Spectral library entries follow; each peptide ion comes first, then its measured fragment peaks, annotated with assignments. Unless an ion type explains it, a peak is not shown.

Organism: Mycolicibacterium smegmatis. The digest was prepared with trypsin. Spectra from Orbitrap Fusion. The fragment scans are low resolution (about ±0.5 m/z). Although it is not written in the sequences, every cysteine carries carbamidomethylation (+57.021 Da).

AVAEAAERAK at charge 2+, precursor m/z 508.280
peak 129.08 I=315 y1-H2O+
peak 143.13 I=656 a2+
peak 147.10 I=127 y1+
peak 171.11 I=1000 b2+
peak 242.12 I=272 b3+
peak 485.22 I=173 y4-H2O+ or a6+
peak 499.13 I=244 prec-H2O++
peak 503.46 I=348 y4+
peak 556.36 I=227 y5-H2O+
peak 642.38 I=70 b7+
peak 845.46 I=559 y8+
peak 846.41 I=126 y8+ 13C
Posterior probability: 98%

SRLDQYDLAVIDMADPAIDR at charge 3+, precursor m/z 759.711
peak 136.10 I=203 Y immonium
peak 175.20 I=259 y1+
peak 244.16 I=112 b2+
peak 286.31 I=120 y5++
peak 290.22 I=92 y2+
peak 439.89 I=108 b7++
peak 496.50 I=175 b8++
peak 502.36 I=100 y9++
peak 532.00 I=177 b9++
peak 571.30 I=1000 y5+
peak 572.29 I=278 y5+ 13C
peak 686.38 I=140 y6+
peak 757.47 I=181 y7+
peak 878.43 I=242 b7+
peak 879.49 I=127 b7+ 13C
peak 888.39 I=149 y8+
peak 991.50 I=187 b8+
peak 1003.48 I=194 y9+
peak 1062.53 I=446 b9+
peak 1063.58 I=143 b9+ 13C
peak 1116.54 I=119 y10+
peak 1117.69 I=106 y10+ 13C
peak 1161.63 I=198 b10+
Posterior probability: 99%